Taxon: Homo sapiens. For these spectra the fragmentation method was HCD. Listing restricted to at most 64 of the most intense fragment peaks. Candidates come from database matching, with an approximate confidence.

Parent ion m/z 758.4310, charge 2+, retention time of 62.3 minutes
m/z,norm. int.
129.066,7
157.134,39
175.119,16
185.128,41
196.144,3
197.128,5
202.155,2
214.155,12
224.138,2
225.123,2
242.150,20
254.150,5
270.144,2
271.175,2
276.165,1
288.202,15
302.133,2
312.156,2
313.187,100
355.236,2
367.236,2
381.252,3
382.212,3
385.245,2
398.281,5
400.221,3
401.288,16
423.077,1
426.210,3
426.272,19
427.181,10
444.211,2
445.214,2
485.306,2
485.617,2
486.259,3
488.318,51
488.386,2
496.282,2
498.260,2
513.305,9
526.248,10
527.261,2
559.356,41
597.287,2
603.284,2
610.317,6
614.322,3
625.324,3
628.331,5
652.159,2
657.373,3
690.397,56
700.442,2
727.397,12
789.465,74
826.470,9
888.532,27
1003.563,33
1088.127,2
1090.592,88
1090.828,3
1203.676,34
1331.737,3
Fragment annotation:
175.119	y1+ +R
288.202	y2+ +L
401.288	y3+ +L
488.318	y4+ +S
559.356	y5+ +A
690.397	y6+ +M
789.465	y7+ +V
888.532	y8+ +V
1003.563	y9+ +D
1090.592	y10+ +S
1203.676	y11+ +I
1331.737	y12+ +Q
185.128	b2+ +AL
313.187	b3+ +Q
426.272	b4+ +I
513.305	b5+ +S
628.331	b6+ +D
727.397	b7+ +V
826.470	b8+ +V
271.175	y2-NH3+
610.317	b6-H2O+
157.134	a2+
485.306	a5+
214.155	internal LQ-CO
242.150	internal LQ
302.133	internal SDV
355.236	internal LQI
385.245	internal ASLL
444.211	internal QISD
445.214	internal DVVM
Peptide matches:
- ALQISDVVMASLLR (almost certain, 99%)
Formula: C66H118N18O20S | Error: -1.1 ppm | Matched intensity: 87% | Taxon: Homo sapiens | Measured neutral mass: 1514.847 Da